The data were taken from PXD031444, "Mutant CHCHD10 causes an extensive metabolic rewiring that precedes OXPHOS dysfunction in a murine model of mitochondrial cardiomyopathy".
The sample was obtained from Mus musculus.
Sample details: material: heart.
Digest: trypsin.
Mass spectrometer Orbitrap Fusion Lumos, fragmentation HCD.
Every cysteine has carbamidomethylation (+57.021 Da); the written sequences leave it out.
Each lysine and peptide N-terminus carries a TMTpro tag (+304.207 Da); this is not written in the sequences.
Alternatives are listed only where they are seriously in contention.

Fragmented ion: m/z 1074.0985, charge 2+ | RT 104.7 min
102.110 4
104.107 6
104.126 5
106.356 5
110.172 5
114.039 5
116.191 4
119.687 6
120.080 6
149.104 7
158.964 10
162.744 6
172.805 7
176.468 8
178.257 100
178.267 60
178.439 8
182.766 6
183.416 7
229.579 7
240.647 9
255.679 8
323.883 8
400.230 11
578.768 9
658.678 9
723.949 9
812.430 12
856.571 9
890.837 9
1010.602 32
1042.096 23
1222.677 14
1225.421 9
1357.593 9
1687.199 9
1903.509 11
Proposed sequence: GM(ox)VFGIPDGVLELVPQR (prob. 0.90)
Modifications: oxidation on M2; Theoretical neutral mass: 2146.1781 Da; Error: +2.0 ppm; Backbone bonds with an ion: 4 of 16; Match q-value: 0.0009; Residues the ladder does not order: G1-G5, P7-D8, G9-V14, P15-R17
Annotation: immonium F 120.080, y3 400.230, b5 812.430, y9 1010.602, precursor-CH4SO(2+) 1042.096, y11 1222.677